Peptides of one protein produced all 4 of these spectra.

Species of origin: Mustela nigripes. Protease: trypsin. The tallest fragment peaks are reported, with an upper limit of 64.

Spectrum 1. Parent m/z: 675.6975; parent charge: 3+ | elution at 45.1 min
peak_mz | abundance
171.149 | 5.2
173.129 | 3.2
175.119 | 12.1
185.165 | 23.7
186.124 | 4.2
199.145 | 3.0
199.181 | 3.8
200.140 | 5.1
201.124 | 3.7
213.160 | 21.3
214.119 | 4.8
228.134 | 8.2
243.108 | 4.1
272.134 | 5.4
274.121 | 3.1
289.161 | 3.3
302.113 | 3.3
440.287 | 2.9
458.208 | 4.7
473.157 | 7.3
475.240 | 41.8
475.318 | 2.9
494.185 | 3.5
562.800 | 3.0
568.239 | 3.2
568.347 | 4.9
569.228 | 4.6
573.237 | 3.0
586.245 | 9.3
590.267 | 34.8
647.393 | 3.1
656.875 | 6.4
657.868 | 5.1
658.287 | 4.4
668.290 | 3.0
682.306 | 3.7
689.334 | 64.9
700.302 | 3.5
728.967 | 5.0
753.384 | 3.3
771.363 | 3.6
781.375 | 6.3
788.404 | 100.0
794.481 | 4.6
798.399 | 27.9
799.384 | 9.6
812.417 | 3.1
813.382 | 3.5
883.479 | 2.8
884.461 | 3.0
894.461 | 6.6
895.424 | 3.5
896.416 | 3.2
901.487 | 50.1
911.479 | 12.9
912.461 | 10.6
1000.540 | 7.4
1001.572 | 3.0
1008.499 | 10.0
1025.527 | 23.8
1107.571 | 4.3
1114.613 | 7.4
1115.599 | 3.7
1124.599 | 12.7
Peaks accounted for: 171.149 internal VV-CO, 175.119 y1, 185.165 a2, 186.124 internal NV-CO, 199.145 internal VV, 200.140 internal LN-CO, 213.160 b2, 214.119 internal NV, 228.134 internal LN, 243.108 internal NQ, 272.134 y2-NH3, 289.161 y2, 302.113 internal DW, 440.287 b4, 458.208 y3-NH3, 475.240 y3, 568.347 b5, 573.237 y4-NH3, 590.267 y4, 689.334 y5, 781.375 b7-NH3, 788.404 y6, 798.399 b7, 883.479 y7-H2O, 884.461 y7-NH3, 894.461 b8-NH3, 901.487 y7, 911.479 b8, 1008.499 b9-NH3, 1025.527 b9, 1107.571 b10-NH3, 1114.613 y9, 1124.599 b10
Candidate peptides:
1) VLLNQDDINVIVVDWNR - confident

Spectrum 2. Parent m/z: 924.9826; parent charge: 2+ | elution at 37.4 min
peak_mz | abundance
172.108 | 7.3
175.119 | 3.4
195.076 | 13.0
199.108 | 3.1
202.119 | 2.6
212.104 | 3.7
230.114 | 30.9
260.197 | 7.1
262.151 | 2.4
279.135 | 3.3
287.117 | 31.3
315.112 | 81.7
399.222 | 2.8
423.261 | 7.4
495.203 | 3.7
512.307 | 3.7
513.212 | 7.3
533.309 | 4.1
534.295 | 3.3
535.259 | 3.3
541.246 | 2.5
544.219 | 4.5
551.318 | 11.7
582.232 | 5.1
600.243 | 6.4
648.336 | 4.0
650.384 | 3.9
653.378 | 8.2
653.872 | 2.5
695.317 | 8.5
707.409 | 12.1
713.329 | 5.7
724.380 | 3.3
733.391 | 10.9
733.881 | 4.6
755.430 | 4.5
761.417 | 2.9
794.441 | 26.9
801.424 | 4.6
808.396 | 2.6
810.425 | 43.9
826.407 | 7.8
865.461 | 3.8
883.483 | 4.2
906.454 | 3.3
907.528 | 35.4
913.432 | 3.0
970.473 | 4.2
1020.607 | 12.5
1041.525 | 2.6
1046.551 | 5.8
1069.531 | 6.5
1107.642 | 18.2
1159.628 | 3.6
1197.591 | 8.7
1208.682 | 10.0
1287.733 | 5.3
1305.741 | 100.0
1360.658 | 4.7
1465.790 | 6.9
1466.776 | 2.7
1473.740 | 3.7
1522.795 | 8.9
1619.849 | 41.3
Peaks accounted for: 199.108 internal PT, 202.119 a2, 212.104 b2-H2O, 230.114 b2, 260.197 y2, 315.112 internal PGC[Carbamidomethyl], 399.222 internal PTSI, 423.261 y3, 512.307 internal PTSIL, 513.212 internal PGC[Carbamidomethyl]PT, 533.309 y4-H2O, 534.295 y4-NH3, 544.219 b5, 551.318 y4, 600.243 internal PGC[Carbamidomethyl]PTS, 650.384 y5, 653.378 y12(2+), 707.409 y6, 724.380 y13-H2O(2+), 733.391 y13(2+), 794.441 y7, 801.424 y15-H2O(2+), 810.425 y15(2+), 907.528 y8, 1020.607 y9, 1107.642 y10, 1208.682 y11, 1287.733 y12-H2O, 1305.741 y12, 1522.795 y14, 1619.849 y15
Candidate peptides:
1) TQPGC[Carbamidomethyl]PTSILSGVQYIK - confident

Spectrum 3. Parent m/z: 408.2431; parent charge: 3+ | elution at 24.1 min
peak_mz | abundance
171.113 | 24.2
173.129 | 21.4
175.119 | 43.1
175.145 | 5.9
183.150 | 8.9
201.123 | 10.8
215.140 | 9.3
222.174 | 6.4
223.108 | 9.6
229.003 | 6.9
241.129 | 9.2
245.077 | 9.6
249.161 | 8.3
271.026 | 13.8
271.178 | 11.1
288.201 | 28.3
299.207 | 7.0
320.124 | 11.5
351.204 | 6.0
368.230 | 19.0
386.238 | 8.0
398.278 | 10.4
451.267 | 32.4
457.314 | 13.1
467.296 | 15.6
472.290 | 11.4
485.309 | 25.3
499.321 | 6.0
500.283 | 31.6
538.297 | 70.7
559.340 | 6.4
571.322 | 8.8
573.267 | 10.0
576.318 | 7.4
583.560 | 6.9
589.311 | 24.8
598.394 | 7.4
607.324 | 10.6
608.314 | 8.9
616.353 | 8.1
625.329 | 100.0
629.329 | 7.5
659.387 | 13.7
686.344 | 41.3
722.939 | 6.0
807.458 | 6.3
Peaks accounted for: 171.113 internal VA, 173.129 internal SL-CO, 175.119 y1, 201.123 internal SL, 271.178 y2-NH3, 288.201 y2, 299.207 b3, 398.278 b4, 451.267 y3, 457.314 a5, 467.296 b5-H2O, 485.309 b5, 538.297 y4, 598.394 b6, 607.324 y5-H2O, 625.329 y5
Candidate peptides:
1) KVAVSLSSYIR - confident

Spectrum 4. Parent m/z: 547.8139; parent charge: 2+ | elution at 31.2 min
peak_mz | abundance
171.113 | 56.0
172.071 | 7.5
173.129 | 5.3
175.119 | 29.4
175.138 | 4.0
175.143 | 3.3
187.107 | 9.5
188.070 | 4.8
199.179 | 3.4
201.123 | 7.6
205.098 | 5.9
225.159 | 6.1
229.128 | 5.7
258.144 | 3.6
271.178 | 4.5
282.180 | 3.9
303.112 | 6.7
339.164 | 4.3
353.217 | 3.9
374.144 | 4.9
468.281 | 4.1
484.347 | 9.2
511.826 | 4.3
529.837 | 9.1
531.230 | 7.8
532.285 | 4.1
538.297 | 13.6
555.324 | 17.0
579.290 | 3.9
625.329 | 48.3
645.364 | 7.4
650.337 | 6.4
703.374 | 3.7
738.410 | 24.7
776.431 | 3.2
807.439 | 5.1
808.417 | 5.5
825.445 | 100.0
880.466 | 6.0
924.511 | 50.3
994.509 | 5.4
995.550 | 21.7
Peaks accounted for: 171.113 b2, 173.129 internal SL-CO, 175.119 y1, 187.107 internal VS, 201.123 internal SL, 258.144 internal AVS, 271.178 y2-NH3, 538.297 y4, 625.329 y5, 738.410 y6, 808.417 y7-NH3, 825.445 y7, 924.511 y8, 995.550 y9
Candidate peptides:
1) VAVSLSSYIR - confident

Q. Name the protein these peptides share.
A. Lipase I (LIPI, M3YGZ2, Mustela putorius).

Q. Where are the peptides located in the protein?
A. VLLNQDDINVIVVDWNR (97-113), KVAVSLSSYIR (129-139), VAVSLSSYIR (130-139), TQPGCPTSILSGVQYIK (232-248).

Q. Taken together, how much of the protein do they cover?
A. 45 of the 456 residues, or 10%.